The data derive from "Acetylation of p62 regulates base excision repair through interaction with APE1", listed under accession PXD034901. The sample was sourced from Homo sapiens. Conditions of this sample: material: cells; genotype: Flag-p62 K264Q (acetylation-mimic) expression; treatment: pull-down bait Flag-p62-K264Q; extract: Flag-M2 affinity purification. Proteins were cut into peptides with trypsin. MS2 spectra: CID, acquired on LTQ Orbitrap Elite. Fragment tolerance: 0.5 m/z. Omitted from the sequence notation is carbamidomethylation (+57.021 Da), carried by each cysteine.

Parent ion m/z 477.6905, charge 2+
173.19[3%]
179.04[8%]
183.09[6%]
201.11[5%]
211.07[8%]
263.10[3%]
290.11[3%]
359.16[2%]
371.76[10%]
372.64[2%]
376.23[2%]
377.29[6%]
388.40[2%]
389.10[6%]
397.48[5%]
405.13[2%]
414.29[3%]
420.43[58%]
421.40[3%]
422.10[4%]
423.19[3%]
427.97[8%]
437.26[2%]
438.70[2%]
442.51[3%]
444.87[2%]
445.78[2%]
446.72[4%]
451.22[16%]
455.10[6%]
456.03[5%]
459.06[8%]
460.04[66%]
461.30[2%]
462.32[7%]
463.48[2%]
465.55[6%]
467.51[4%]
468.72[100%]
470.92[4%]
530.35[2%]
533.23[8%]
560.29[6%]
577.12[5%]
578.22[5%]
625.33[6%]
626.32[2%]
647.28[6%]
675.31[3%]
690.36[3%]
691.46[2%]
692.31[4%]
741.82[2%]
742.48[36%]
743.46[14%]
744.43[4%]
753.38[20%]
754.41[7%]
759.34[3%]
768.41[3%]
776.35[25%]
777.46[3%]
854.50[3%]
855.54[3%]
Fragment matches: 179.04 = y1, 263.10 = b2, 359.16 = b3-H2O, 377.29 = b3, 405.13 = y3-NH3, 420.43 = y6++, 422.10 = y3, 468.72 = p-H2O++, 533.23 = b4, 560.29 = y4-H2O, 647.28 = b5, 675.31 = y5-NH3, 692.31 = y5, 759.34 = b6-NH3, 776.35 = b6, 777.46 = b6 13C
Hits:
1) (+27.99)-SFNRNEC: 0.85
PTMs: formylation on the N-terminus | Error: +0.3 ppm | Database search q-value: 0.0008